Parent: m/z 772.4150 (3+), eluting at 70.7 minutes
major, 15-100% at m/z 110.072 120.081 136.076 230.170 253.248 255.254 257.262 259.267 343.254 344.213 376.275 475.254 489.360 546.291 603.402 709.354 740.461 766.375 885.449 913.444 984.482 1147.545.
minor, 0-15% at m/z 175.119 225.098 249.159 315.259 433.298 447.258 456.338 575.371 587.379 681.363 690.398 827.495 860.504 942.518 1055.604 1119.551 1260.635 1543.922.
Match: [TMT6plex]-NMAYGFAYLIDSHNLK[TMT6plex]
Confidence in the match: firm
Next best: nothing close
PTMs: a TMT 6/10/11-plex tag on the N-terminus and a TMT 6/10/11-plex tag on K16
Formula: C101[13C]8H165N23[15N]2O28S
Calculated monoisotopic mass: 2314.2186 Da
Precursor error: +2.0 ppm
Share of listed intensity explained: 66%
Bond coverage: 15 of 15
Protein match: Nicotinamidase 2 (KIW84_063161, A0A9D4W6Y5)
Protein positions: 192-207
Taxon: Pisum sativum
What each peak is: b5 = 766.38, cleaved tag = 230.17, b7 = 984.48, immonium Y = 136.08, b6 = 913.44, y3 = 603.40, y1 = 376.28, b3 = 546.29, immonium F = 120.08, immonium H = 110.07, y2 = 489.36, b4 = 709.35, b8 = 1147.55, b2 = 475.25, b1 = 344.21, a6 = 885.45, y4 = 740.46, y6 = 942.52, y5 = 827.50, internal-SH = 225.10, a2 = 447.26, a4 = 681.36, y7 = 1055.60, b9 = 1260.64, a8 = 1119.55

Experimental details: Sample origin: Lathyrus oleraceus subsp. oleraceus. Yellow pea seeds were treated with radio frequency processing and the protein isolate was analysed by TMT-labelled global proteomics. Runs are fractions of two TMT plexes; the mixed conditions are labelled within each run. Experimental condition: material: seed protein isolate. The protease here was trypsin. MS instrument: Q Exactive.